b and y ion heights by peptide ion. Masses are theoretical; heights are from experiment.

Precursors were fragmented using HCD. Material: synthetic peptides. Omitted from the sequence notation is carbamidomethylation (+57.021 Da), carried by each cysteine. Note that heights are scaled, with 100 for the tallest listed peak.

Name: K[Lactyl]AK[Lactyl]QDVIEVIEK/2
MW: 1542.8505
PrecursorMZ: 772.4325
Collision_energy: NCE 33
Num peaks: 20
147.113 39 y1
272.160 39 b2
276.155 33 y2
389.239 44 y3
472.277 90 b3
488.308 56 y4
528.782 4 b8(2+)
600.335 8 b4
617.350 33 y5
636.856 11 y10(2+)
715.362 12 b5
730.435 100 y6
814.430 17 b6
829.503 16 y7
927.515 8 b7
944.530 51 y8
1056.557 20 b8
1072.589 46 y9
1272.705 46 y10
1343.742 24 y11

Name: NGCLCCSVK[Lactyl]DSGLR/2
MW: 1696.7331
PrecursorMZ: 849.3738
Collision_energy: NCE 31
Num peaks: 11
172.072 6 b2
175.119 100 y1
288.203 30 y2
345.224 4 y3
432.257 15 y4
547.283 9 y5
747.400 1 y6
846.468 3 y7
933.500 12 y8
1526.676 2 y12
1583.698 11 y13

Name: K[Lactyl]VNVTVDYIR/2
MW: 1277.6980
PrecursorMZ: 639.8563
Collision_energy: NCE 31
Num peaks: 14
175.119 25 y1
288.203 3 y2
300.192 25 b2
333.184 3 y5(2+)
383.708 1 y6(2+)
414.235 23 b3
451.266 18 y3
513.303 8 b4
566.293 9 y4
665.362 13 y5
766.409 38 y6
865.478 16 y7
979.521 100 y8
1078.589 20 y9

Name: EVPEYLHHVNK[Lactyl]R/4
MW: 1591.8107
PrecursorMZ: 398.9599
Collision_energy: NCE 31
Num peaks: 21
175.119 26 y1
188.121 1 y2(2+)
229.118 7 b2
288.160 1 y6(3+)
294.677 3 y4(2+)
363.206 45 y5(2+)
375.235 14 y2
380.209 4 y8(3+)
423.223 6 y9(3+)
431.736 37 y6(2+)
455.574 100 y10(3+)
488.278 13 y7(2+)
489.278 25 y3
503.243 8 b8(2+)
569.809 35 y8(2+)
588.346 33 y4
634.331 51 y9(2+)
682.857 1 y10(2+)
725.405 22 y5
862.464 5 y6
975.548 1 y7

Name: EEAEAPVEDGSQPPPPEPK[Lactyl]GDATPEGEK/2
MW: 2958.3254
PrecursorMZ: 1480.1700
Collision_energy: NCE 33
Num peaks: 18
259.092 9 b2
333.177 13 y3
530.209 11 b5
559.272 78 y5
627.262 7 b6
660.320 14 y6
726.330 14 b7
731.357 11 y7
762.365 17 y14(2+)
855.373 10 b8
859.418 26 y16(2+)
903.405 18 y9
1114.453 10 b11
1200.574 70 y11
1426.670 22 y13
1523.722 59 y14
1620.775 46 y15
1717.828 100 y16

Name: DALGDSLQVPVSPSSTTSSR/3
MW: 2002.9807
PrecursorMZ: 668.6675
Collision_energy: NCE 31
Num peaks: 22
175.119 100 y1
187.071 40 b2
300.155 9 b3
357.177 9 b4
411.701 28 y8(2+)
450.231 8 y4
455.217 36 y9(2+)
553.278 44 y11(2+)
559.236 5 b6
602.812 18 y12(2+)
638.310 42 y6
672.320 26 b7
723.383 6 y14(2+)
725.342 57 y7
800.378 9 b8
822.395 91 y8
899.447 27 b9
909.427 61 y9
1008.496 11 y10
1095.568 3 b11
1105.548 60 y11
1204.617 9 y12